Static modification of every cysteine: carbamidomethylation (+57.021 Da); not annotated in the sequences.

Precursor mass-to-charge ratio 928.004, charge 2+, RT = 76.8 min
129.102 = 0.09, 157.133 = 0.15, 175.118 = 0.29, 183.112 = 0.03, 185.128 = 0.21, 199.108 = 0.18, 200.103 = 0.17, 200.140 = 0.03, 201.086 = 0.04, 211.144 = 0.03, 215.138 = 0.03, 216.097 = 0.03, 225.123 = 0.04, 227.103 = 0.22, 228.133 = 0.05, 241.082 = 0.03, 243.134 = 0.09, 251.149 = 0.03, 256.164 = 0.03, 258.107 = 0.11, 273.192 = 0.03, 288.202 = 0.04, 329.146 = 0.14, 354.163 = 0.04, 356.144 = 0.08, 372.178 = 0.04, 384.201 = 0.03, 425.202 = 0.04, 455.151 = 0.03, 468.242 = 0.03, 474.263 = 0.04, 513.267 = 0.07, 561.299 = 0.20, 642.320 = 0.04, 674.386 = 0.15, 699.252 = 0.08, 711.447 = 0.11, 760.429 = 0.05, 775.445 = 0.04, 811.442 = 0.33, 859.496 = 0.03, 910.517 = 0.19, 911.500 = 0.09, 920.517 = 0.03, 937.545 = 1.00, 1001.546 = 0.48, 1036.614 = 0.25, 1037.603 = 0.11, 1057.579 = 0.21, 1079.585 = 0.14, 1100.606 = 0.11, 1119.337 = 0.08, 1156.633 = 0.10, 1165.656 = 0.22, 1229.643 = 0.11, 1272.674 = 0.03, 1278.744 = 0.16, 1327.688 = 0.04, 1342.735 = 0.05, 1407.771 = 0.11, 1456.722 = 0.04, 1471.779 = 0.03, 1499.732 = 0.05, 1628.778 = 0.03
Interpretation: AIAQELEVPEGM[+15.9949]GLIIR, 99%
PTMs: oxidation on M12
Monoisotopic mass: 1853.9921 Da
Bonds covered: 10 of 16
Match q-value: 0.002
Observed mass: 1853.993 Da
Order not shown by the fragments: A1-I2, P9-E10, G11-I15
Fragment matches: 157.133 -> a2 | 175.118 -> y1 | 185.128 -> b2 | 256.164 -> b3 | 288.202 -> y2 | 329.146 -> int AQE | 354.163 -> int ELE-18 | 372.178 -> int ELE | 513.267 -> b5 | 711.447 -> y7-64 | 775.445 -> y7 | 937.545 -> y9-64 | 1001.546 -> y9 | 1036.614 -> y10-64 | 1100.606 -> y10 | 1165.656 -> y11-64 | 1229.643 -> y11 | 1278.744 -> y12-64 | 1342.735 -> y12 | 1407.771 -> y13-64 | 1471.779 -> y13

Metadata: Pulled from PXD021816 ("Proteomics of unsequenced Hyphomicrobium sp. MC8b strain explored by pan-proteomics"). The analysed material came from Hyphomicrobium sp. MC8b. The sample: strain: MC8b; material: cells; medium: mineral minimal medium; time: exponential phase; genome: PRJEB40967. Digest: trypsin. Data acquired on Q Exactive HF.